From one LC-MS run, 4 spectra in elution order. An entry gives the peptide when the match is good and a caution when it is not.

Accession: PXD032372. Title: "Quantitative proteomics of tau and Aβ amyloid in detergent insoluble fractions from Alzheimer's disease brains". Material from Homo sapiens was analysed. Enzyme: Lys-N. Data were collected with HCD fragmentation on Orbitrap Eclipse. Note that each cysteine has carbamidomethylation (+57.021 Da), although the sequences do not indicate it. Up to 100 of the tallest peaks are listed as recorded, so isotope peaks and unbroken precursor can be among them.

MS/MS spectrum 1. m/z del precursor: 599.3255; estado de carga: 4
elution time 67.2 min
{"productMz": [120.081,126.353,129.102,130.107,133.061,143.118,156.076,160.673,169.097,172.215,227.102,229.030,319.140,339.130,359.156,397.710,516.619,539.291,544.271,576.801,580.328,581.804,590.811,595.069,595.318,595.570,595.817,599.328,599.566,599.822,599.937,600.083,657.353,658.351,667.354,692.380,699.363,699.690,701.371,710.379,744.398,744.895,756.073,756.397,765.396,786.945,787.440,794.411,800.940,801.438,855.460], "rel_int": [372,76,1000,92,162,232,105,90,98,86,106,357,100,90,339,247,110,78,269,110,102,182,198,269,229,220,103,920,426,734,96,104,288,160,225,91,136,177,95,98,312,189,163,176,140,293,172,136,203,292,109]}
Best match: KGITSFLVDRDTPGLHIGKPEN
Probability: 90%
Bond coverage: 10 of 21
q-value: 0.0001
Fragment annotation: 120.08 (imm F), 133.06 (y1), 169.10 (b2-NH3), 227.10 (int PE), 359.16 (y3), 397.71 (y7++), 544.27 (y5), 581.80 (y11++), 595.07 (precursor-NH3++++), 595.32 (precursor-NH3++++ isotope), 595.57 (precursor-NH3++++ 2nd isotope), 595.82 (precursor-NH3++++ 3rd isotope), 657.35 (y6), 658.35 (y6 isotope), 667.35 (b12++), 699.36 (y19+++), 744.40 (b14++), 744.90 (b14++ isotope), 756.07 (y21+++), 794.41 (y7), 800.94 (b15++), 801.44 (b15++ isotope)

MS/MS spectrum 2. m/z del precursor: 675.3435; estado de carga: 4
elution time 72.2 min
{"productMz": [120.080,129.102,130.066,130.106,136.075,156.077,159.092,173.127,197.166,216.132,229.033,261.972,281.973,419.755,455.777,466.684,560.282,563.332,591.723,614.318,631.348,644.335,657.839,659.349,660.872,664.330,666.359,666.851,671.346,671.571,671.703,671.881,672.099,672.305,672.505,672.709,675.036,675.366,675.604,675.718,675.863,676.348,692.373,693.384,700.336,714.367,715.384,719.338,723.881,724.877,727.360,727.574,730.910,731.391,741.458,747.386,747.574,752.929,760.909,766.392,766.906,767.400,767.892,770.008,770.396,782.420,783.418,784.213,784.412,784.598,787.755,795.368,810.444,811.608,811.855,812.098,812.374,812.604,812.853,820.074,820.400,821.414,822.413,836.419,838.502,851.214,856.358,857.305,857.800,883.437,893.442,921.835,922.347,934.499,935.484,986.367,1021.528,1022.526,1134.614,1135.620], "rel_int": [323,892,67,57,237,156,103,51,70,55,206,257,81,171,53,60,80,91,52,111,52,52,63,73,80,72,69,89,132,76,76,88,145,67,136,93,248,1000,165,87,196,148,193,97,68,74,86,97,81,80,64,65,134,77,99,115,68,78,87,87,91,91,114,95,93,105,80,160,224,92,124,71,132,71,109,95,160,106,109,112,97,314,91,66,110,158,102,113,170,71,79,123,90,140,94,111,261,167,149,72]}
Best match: KIFRQM(+15.99)DTNNDGKLSLEEFIRGA
Probability: 90%
Bond coverage: 7 of 22
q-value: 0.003
Fragment annotation: 120.08 (imm F), 563.33 (y5), 659.35 (precursor-CH4SO++++), 692.37 (y6), 766.39 (y14-NH3++), 821.41 (y7), 822.41 (y7 isotope), 934.50 (y8), 935.48 (b7), 1021.53 (y9), 1022.53 (y9 isotope), 1134.61 (y10), 1135.62 (y10 isotope)

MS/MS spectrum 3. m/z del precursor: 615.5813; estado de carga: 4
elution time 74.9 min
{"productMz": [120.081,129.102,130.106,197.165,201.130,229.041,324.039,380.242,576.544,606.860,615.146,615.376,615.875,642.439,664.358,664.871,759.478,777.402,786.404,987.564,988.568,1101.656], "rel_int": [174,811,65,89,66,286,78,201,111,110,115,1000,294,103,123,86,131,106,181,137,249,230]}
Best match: KPIERVLSSTSEEDEPGVVKFL
Probability: 60%
Competing matches: something else 40%
Fragment annotation: 120.08 (imm F), 380.24 (y7++), 664.36 (b12++), 759.48 (y7), 777.40 (b14-H2O++), 786.40 (b14++)

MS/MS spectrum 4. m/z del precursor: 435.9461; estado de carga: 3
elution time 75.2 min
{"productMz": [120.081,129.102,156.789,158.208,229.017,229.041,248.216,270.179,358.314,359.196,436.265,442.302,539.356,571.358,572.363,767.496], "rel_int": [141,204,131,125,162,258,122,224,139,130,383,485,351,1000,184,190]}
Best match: KSLIPPVPRISV
Probability: 90%
Bond coverage: 3 of 11
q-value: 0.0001
Fragment annotation: 270.18 (b5++), 442.30 (b4), 539.36 (b5), 571.36 (y5), 572.36 (y5 isotope)